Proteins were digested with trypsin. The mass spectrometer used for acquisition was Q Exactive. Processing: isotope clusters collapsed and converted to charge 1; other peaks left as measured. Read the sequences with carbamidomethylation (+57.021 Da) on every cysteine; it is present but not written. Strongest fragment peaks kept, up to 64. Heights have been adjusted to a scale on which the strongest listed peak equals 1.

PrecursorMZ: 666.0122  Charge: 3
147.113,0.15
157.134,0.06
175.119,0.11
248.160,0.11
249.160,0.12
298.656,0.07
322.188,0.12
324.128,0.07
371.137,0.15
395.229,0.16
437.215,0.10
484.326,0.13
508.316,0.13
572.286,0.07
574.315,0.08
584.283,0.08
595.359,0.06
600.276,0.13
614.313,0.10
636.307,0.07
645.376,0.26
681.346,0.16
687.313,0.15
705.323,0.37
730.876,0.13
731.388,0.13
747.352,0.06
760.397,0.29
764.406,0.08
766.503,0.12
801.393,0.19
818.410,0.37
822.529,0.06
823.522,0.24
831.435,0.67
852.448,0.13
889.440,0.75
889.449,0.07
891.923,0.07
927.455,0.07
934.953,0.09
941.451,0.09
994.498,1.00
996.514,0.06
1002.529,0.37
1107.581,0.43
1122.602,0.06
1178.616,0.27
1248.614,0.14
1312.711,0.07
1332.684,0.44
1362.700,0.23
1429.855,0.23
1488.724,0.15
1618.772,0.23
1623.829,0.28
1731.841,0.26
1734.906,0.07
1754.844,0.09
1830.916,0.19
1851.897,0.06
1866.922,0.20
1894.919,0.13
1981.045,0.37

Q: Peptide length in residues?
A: Its length is 17 residues.

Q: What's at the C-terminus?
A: Residue: lysine (K).

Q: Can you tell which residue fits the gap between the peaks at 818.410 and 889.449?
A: The separation is 71.039, consistent with alanine (A) at residue mass 71.037.

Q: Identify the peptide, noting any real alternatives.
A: KLDSCTLALYADHLFTK
Assignment confidence: 0.99

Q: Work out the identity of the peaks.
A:
- 147.11: y_1
- 248.16: y_2
- 324.13: int(ADH)
- 395.23: y_3
- 437.22: int(ADHL)
- 508.32: y_4
- 645.38: y_5
- 687.31: b_6-H2O
- 705.32: b_6
- 760.40: y_6
- 801.39: b_14^2+
- 818.41: b_7
- 831.44: y_7
- 889.45: b_8
- 994.50: y_8
- 1002.53: b_9
- 1107.58: y_9
- 1178.62: y_10
- 1488.72: b_13
- 1731.84: b_15-NH3
- 1754.84: y_15

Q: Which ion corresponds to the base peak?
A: Ion: y_8. m/z: 994.498. Corresponds to the last 8 residues (YADHLFTK), charge 1+.